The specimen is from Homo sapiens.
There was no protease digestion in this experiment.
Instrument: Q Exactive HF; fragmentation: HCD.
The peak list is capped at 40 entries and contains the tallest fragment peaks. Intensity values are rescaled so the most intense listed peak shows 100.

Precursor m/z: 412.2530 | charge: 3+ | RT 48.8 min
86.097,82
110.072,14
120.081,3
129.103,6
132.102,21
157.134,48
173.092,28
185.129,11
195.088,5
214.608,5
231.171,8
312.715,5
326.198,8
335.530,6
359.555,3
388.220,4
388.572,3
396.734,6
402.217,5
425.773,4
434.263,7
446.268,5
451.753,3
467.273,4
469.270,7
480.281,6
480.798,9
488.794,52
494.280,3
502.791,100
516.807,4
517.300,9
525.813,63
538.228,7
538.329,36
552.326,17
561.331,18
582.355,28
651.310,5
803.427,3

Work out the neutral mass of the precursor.
Multiplying (m/z − 1.00728) by 3 gives a neutral mass of 1233.737 Da.

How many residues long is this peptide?
11 residues.

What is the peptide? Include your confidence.
- ALAERIRGHVL, probability 0.99

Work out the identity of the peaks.
132.102	y1
231.171	y2
425.773	y7^2+
525.813	y9^2+
582.355	y10^2+
388.572	y10^3+
185.129	b2
434.263	b8^2+
502.791	b9^2+
552.326	b10^2+
516.807	y9-H2O^2+
517.300	y9-NH3^2+
494.280	b9-NH3^2+
157.134	a2
195.088	internal GH
86.097	immonium L/I
110.072	immonium H